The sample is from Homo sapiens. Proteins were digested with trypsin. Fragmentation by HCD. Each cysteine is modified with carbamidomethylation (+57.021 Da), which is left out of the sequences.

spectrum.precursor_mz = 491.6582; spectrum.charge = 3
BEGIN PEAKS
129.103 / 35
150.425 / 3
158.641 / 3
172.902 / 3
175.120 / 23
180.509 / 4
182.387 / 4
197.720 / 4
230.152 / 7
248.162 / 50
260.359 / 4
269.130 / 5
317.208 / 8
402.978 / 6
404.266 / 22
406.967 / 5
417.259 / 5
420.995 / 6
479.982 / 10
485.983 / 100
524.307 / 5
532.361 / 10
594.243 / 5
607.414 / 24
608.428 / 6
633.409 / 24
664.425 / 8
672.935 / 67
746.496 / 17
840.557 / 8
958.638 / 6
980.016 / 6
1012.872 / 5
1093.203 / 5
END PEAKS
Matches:
  KMVRIVLTKTKR (99%)
Chemical formula: C65H125N21O15S; Calculated mass: 1471.9385 Da; Protein match: NudC domain-containing protein 2 (NUDCD2, Q8WVJ2); Taxon: Homo sapiens; Precursor neutral mass: 1471.953 Da; Residues whose order the peaks leave open: V3-V6, T10-K11
Interpreted peaks:
BEGIN PEAKS
129.103 / 35 none
150.425 / 3 none
158.641 / 3 none
172.902 / 3 none
175.120 / 23 y1
180.509 / 4 none
182.387 / 4 none
197.720 / 4 none
230.152 / 7 int TK
248.162 / 50 none
260.359 / 4 none
269.130 / 5 none
317.208 / 8 y5^2
402.978 / 6 none
404.266 / 22 y3
406.967 / 5 none
417.259 / 5 none
420.995 / 6 none
479.982 / 10 none
485.983 / 100 p-17^3
524.307 / 5 none
532.361 / 10 y4
594.243 / 5 none
607.414 / 24 y10^2
608.428 / 6 none
633.409 / 24 y5
664.425 / 8 y11-17^2
672.935 / 67 y11^2
746.496 / 17 y6
840.557 / 8 b7
958.638 / 6 none
980.016 / 6 none
1012.872 / 5 none
1093.203 / 5 none
END PEAKS